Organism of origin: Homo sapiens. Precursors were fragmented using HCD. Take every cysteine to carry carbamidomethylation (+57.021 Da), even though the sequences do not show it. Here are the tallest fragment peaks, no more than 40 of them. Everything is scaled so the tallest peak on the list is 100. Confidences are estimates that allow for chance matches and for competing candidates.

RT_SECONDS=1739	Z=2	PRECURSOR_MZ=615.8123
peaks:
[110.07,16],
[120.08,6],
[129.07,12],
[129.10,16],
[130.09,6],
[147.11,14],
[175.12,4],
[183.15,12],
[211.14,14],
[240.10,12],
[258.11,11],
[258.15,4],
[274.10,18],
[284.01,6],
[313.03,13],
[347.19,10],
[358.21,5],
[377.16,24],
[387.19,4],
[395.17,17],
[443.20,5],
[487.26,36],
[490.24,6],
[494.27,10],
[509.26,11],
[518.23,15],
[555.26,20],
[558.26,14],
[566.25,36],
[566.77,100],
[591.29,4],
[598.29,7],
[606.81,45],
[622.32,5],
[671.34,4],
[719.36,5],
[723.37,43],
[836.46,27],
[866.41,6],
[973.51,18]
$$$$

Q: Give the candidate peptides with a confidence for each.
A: EQHLTQFAEK
Est. probability: 99%
Next best: none

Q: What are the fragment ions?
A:
110.07 immonium H
120.08 immonium F
129.10 y1-H2O
130.09 y1-NH3
147.11 y1
240.10 b2-H2O
258.11 b2
258.15 y2-H2O
347.19 y3
377.16 b3-H2O
395.17 b3
487.26 y8^2+
490.24 b4-H2O
494.27 y4
591.29 b5-H2O
606.81 prec-H2O^2+
622.32 y5
719.36 b6-H2O
723.37 y6
836.46 y7
866.41 b7-H2O
973.51 y8